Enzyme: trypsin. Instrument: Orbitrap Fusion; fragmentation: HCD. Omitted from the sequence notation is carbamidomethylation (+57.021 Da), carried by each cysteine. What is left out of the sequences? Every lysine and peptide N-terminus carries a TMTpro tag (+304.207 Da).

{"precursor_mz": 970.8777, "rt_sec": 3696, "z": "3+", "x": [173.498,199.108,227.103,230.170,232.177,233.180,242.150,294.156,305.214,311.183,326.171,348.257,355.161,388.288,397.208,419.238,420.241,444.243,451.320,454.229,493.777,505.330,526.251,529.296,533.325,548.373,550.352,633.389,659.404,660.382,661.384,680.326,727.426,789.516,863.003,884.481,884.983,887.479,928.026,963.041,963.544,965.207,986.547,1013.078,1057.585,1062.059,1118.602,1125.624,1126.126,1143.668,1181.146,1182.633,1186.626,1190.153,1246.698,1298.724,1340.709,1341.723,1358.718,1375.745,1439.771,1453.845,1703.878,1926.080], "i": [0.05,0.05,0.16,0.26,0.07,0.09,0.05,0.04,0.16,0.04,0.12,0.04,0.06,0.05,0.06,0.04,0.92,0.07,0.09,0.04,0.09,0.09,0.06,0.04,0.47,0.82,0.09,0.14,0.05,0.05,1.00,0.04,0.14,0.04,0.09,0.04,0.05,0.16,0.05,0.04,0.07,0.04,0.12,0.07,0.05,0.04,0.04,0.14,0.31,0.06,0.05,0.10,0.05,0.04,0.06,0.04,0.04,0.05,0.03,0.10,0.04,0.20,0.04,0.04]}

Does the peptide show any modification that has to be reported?
No, none.

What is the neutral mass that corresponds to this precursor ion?
The value is 2909.611 Da, the product of (m/z − 1.00728) and 3.

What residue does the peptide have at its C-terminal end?
Lysine, i.e. K.

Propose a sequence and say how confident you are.
DIQPEVAEATVPGRPGAELQPK 0.99

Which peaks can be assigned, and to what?
internal PE-CO: 199.108
internal PE: 227.103
internal IQ: 242.150
cleaved tag: 305.214
internal PGR: 311.183
internal PEV: 326.171
internal QPE: 355.161
internal PEVA: 397.208
b1: 420.241
y1: 451.320
internal QPEV: 454.229
a2: 505.330
internal PEVAE: 526.251
b2: 533.325
y2: 548.373
a3: 633.389
y3-NH3: 659.404
b3: 661.384
y11²⁺: 727.426
y4: 789.516
y14²⁺: 863.003
b14²⁺: 884.481
b14²⁺ M+1: 884.983
b5: 887.479
y16²⁺: 963.041
y16²⁺ M+1: 963.544
p-NH3³⁺: 965.207
b6: 986.547
b7: 1057.585
y19²⁺: 1125.624
y19²⁺ M+1: 1126.126
y8: 1143.668
y20-NH3²⁺: 1181.146
b8: 1186.626
b10-H2O: 1340.709
b10-H2O M+1: 1341.723
b10: 1358.718
b11-H2O: 1439.771
y11: 1453.845